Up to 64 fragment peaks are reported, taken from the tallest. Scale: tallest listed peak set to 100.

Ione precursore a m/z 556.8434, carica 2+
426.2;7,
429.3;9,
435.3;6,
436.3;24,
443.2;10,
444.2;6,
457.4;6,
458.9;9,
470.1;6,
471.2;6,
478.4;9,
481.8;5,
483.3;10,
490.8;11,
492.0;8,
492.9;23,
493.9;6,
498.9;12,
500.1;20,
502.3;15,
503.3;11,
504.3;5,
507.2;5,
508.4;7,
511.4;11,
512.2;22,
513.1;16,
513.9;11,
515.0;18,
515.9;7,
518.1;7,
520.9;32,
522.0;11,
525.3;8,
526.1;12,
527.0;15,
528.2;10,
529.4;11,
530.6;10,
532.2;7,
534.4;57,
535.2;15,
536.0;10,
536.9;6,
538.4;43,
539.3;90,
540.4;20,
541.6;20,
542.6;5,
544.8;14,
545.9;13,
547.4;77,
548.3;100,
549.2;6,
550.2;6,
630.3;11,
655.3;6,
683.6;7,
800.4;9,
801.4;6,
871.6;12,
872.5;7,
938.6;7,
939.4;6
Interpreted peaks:
502.3 y(4)+
630.3 y(5)+
800.4 y(7)+
871.6 y(8)+
436.3 y(8)++
492.9 y(9)++
483.3 b(5)+
938.6 b(9)+
548.3 parent-H2O++
801.4 y(7)+ isotope
872.5 y(8)+ isotope
Top candidate: KLAGLKPTER
How sure: 0.95
Modified residues: none
Calculated mass: 1111.6713 Da
Backbone bonds with an ion: 6 of 9
Observed mass: 1111.672 Da

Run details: Material from Mus musculus was analysed. Experimental condition: material: pulmonary artery smooth muscle cells; treatment: hypoxia. Enzymatic digestion was performed using trypsin. MS/MS acquired on Orbitrap Fusion ETD. MS2 resolution: low (0.5 m/z tolerance).